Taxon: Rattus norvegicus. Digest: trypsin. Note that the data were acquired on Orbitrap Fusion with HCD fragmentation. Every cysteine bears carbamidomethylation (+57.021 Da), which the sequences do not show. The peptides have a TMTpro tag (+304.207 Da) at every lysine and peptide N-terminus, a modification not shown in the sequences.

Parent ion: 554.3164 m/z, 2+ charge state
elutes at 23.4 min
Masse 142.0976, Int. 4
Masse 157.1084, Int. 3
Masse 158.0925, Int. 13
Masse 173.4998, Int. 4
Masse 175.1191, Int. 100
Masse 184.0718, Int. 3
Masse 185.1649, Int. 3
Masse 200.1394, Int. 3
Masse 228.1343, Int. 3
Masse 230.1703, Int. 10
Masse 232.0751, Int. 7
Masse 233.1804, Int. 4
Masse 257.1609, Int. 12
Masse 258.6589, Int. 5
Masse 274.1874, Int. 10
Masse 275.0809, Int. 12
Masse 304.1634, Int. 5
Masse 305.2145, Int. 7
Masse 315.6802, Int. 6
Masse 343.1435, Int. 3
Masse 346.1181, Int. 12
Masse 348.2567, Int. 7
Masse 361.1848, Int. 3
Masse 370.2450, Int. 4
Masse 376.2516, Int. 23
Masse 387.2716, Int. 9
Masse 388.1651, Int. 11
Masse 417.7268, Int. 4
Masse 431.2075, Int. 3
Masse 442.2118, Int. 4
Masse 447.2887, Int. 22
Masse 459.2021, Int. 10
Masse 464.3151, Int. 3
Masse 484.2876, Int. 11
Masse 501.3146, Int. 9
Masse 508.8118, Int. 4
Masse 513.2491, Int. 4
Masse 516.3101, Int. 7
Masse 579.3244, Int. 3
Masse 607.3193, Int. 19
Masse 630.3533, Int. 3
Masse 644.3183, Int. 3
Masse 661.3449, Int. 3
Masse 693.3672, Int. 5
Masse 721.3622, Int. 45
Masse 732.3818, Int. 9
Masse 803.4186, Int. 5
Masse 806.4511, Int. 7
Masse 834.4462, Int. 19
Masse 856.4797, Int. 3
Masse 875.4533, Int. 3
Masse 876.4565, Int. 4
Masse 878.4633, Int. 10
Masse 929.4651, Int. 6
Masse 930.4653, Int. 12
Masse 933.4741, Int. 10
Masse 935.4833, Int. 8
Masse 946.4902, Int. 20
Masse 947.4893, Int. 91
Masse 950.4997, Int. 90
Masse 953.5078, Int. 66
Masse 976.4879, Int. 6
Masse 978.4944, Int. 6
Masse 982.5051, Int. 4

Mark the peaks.
y1 +R 175.1191, y2 +V 274.1874, y3 +L 387.2716, y4 +N 501.3146, y5 +C 661.3449, y6 +A 732.3818, b1 +A 376.2516, b2 +A 447.2887, b3 +C 607.3193, b4 +N 721.3622, b5 +L 834.4462, y1-H2O 157.1084, y1-NH3 158.0925, y2-NH3 257.1609, y3-NH3 370.2450, y4-NH3 484.2876, y5-NH3 644.3183, a1 348.2567, a3 579.3244, a4 693.3672, a5 806.4511, internal-ACN 346.1181, internal-CNL 388.1651, internal-ACNL 459.2021, whole tag 305.2145

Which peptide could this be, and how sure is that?
AACNLVR
P(correct): 0.99

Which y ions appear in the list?
y1, y2, y3, y4, y5 and y6.

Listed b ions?
b1, b2, b3, b4 and b5.

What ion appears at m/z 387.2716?
Peak m/z 387.2716 -> y3: the last 3 residues (LVR), charge 1+.

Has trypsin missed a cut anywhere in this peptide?
None present.